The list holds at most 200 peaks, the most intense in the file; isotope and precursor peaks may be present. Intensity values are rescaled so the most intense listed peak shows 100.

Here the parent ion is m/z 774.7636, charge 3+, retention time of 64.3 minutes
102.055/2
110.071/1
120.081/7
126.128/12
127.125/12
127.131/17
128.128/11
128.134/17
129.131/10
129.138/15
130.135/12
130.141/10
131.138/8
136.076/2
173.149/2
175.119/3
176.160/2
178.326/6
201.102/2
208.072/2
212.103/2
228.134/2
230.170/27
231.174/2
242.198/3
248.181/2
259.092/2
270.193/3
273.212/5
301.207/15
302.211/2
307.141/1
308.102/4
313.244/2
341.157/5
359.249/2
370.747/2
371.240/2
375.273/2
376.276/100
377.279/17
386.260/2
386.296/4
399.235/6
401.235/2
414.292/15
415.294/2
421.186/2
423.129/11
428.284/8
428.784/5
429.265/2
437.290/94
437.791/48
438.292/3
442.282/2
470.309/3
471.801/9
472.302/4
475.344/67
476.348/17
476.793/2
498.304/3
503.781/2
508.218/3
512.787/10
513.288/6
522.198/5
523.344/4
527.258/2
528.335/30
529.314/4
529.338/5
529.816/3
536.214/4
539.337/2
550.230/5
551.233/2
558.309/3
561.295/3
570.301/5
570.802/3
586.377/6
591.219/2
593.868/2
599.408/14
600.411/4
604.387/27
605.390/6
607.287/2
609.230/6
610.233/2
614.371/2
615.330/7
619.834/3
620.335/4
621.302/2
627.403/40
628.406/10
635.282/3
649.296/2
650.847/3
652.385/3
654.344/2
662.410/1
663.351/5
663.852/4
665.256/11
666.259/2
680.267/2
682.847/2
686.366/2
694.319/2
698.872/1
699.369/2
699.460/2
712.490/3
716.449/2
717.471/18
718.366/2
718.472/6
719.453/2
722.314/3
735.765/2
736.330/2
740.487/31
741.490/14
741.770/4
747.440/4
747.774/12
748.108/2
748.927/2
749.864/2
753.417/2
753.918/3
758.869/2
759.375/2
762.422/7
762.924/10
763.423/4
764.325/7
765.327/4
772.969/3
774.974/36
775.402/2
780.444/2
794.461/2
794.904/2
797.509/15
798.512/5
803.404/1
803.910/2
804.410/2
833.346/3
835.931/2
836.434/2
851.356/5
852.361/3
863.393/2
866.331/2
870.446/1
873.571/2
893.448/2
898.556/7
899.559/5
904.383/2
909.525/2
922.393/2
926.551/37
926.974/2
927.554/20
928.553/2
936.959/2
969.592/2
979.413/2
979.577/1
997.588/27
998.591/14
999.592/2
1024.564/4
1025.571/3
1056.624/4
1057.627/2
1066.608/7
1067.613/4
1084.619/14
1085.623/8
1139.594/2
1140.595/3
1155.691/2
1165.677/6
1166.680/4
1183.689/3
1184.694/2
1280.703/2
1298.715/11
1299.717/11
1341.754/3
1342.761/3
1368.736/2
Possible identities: {"[TMT6plex]-AINVLGEASVDC[Trioxidation]RLEVK[TMT6plex]": "90%"}
Mods: a TMT 6/10/11-plex tag on the N-terminus, trioxidation on C12 and a TMT 6/10/11-plex tag on K17; Formula: C93[13C]8H174N24[15N]2O33S; Calculated mass: 2321.2666 Da; Error: +1.0 ppm; Bonds covered: 16 of 16; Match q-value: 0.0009; Source protein: Myosin-binding protein H (Mybph, P70402); Position in protein: 462-478; Protein's organism: Mus musculus; Residues whose order the peaks leave open: none
Fragment ions:
y1+	376.28
y5++	437.29
y2+	475.34
y5++ isotope	437.79
b4+	627.40
b7+	926.55
b5+	740.49
b3+	528.34
y3+	604.39
b8+	997.59
tag ion	230.17
b7+ isotope	927.55
y4+	717.47
y1+ isotope	377.28
reporter	128.13
y2+ isotope	476.35
reporter	127.13
b2+	414.29
b6+	797.51
b1+	301.21
reporter	129.14
b5+ isotope	741.49
a4+	599.41
b9+	1084.62
b8+ isotope	998.59
reporter	126.13
reporter	130.14
reporter	127.13
internal-DC[Trioxidation]R	423.13
b11+	1298.72
b11+ isotope	1299.72
reporter	128.13
reporter	130.14
reporter	129.13
y6++	512.79
b4+ isotope	628.41
b9+ isotope	1085.62
reporter	131.14
y5-H2O++	428.28
b9-H2O+	1066.61
a7+	898.56
y6++ isotope	513.29
y3-H2O+	586.38
b10-H2O+	1165.68
y3+ isotope	605.39
y4+ isotope	718.47
internal-RLE	399.24
internal-C[Trioxidation]RLE	550.23
y7++	570.30
b6+ isotope	798.51
a1+	273.21
b3+ isotope	529.34
a7+ isotope	899.56
internal-VDC[Trioxidation]R	522.20
y9++	663.35
y5-H2O++ isotope	428.78
b10-H2O+ isotope	1166.68
internal-C[Trioxidation]R	308.10
a2+	386.30
y9++ isotope	663.85
internal-DC[Trioxidation]RL	536.21
b9-H2O+ isotope	1067.61
a9+	1056.62
y8++ isotope	620.34
y6+	1024.56
a4+ isotope	600.41
b10+	1183.69
y5++ 2nd isotope	438.29
y7+ isotope	1140.60
y7-H2O++	561.30
internal-RLEV	498.30
a5+	712.49
internal-RL-CO	242.20
y8++	619.83
y7++ isotope	570.80
y6+ isotope	1025.57
internal-RL	270.19
y5+	873.57
a8+	969.59
y7+	1139.59
a9+ isotope	1057.63
y4-H2O+	699.46
tag ion isotope	231.17
b1+ isotope	302.21
y6-H2O++	503.78
y10++ isotope	699.37
b7-NH3+	909.53
b7+ 2nd isotope	928.55
b10+ isotope	1184.69
immonium E	102.06
y9-H2O++	654.34
internal-IN	228.13
b2+ isotope	415.29
b13++ isotope	803.91
b13++ 2nd isotope	804.41
b8+ 2nd isotope	999.59
y1-NH3+	359.25
a10+	1155.69
internal-C[Trioxidation]RL	421.19
internal-C[Trioxidation]RLE isotope	551.23
b11-H2O+	1280.70
b8-H2O+	979.58
y10++	698.87
b13++	803.40

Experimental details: The sample was prepared from Mus musculus. Protease for the digest: trypsin. Which instrument? Orbitrap Fusion Lumos.